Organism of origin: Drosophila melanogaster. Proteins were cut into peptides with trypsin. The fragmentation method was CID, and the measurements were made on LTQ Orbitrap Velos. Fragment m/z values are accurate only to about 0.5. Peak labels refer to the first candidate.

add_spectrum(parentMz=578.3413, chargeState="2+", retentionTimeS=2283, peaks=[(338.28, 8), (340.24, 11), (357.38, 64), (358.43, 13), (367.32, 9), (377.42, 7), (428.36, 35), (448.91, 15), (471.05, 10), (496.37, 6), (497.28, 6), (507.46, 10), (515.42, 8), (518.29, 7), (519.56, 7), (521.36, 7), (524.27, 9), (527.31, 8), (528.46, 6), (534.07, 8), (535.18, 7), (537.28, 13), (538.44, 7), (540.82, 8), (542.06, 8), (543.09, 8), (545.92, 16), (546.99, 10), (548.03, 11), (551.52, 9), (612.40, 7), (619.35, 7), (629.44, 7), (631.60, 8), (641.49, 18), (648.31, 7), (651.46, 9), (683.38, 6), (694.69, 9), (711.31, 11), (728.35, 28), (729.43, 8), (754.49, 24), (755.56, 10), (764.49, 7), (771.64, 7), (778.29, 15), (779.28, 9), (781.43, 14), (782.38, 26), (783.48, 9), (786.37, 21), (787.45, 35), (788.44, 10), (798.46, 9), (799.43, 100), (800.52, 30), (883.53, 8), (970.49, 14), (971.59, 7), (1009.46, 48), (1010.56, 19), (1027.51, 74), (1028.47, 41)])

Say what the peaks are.
y3-NH3+ 340.24, y3+ 357.38, y3+ isotope 358.43, y4+ 428.36, b5+ 515.42, y5+ 527.31, b6-NH3+ 612.40, b6+ 629.44, y6+ 641.49, b7-NH3+ 711.31, b7+ 728.35, b7+ isotope 729.43, y7+ 754.49, y7+ isotope 755.56, b8-H2O+ 781.43, b8-NH3+ 782.38, b8-NH3+ isotope 783.48, b8+ 799.43, b8+ isotope 800.52, y8+ 883.53, y9+ 970.49, y9+ isotope 971.59, b10+ 1009.46, b10+ isotope 1010.56, y10+ 1027.51, y10+ isotope 1028.47

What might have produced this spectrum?
KGSELNVAPLK (99%)